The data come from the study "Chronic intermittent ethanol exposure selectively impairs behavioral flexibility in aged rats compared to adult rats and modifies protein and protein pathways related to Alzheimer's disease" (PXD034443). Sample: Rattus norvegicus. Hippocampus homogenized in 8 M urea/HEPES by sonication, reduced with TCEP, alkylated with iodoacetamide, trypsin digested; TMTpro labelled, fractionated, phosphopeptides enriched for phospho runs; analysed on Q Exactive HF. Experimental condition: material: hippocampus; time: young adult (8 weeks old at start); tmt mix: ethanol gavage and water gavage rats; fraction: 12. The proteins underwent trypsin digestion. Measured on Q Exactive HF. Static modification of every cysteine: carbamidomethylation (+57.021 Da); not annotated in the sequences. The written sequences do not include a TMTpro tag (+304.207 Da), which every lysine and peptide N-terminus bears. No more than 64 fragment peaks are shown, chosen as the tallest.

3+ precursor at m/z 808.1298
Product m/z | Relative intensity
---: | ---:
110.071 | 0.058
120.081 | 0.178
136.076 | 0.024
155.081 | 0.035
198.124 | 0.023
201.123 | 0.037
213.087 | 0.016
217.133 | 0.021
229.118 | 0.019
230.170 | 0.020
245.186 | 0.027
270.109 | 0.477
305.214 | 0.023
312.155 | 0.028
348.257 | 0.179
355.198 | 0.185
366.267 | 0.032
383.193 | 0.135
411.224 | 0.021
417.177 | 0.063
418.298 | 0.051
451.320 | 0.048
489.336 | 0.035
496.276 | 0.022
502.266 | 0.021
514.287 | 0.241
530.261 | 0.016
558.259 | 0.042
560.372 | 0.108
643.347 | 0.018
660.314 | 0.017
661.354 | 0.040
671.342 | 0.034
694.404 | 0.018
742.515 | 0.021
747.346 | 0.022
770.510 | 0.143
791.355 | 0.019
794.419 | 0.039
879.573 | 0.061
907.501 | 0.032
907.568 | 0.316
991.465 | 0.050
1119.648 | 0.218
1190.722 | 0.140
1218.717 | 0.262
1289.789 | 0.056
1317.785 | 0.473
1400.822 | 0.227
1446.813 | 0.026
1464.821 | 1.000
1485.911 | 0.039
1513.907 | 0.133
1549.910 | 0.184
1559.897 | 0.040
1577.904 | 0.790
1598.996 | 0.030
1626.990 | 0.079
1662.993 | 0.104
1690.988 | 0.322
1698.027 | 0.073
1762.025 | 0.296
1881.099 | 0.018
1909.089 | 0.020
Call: LAAPIHPDVVM(ox)LIAFPGDIL - secure, 99%
Modifications: oxidation on M11
Formula: C108[13C]7H185N23[15N]2O29S
Theoretical neutral mass: 2421.3666 Da
Share of listed intensity explained: 89%
Bond coverage: 14 of 19
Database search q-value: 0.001
Observed mass: 2421.368 Da
Specificity: one end was not made by the enzyme
Labelled peaks: 110.071 (H immonium), 120.081 (F immonium), 155.081 (int(PG)), 201.123 (int(DI-CO)), 213.087 (int(PD)), 229.118 (int(DI)), 245.186 (y(2)), 270.109 (int(PGD)), 305.214 (tag ion), 312.155 (int(PDV)), 383.193 (int(PGDI)), 411.224 (int(PDVV)), 417.177 (int(FPGD)), 418.298 (b(1)), 489.336 (b(2)), 496.276 (y(5)-H2O), 514.287 (y(5)), 558.259 (int(PDVVM(ox))), 560.372 (b(3)), 643.347 (y(6)-H2O), 661.354 (y(6)), 671.342 (int(PDVVM(ox)L)), 742.515 (a(5)), 770.510 (b(5)), 879.573 (a(6)), 907.568 (b(6)), 1119.648 (b(8)), 1190.722 (a(9)), 1218.717 (b(9)), 1289.789 (a(10)), 1317.785 (b(10)), 1400.822 (b(11)-CH4SO), 1446.813 (b(11)-H2O), 1464.821 (b(11)), 1513.907 (b(12)-CH4SO), 1549.910 (a(12)), 1559.897 (b(12)-H2O), 1577.904 (b(12)), 1626.990 (b(13)-CH4SO), 1662.993 (a(13)), 1690.988 (b(13)), 1698.027 (b(14)-CH4SO), 1762.025 (b(14)), 1881.099 (a(15)), 1909.089 (b(15))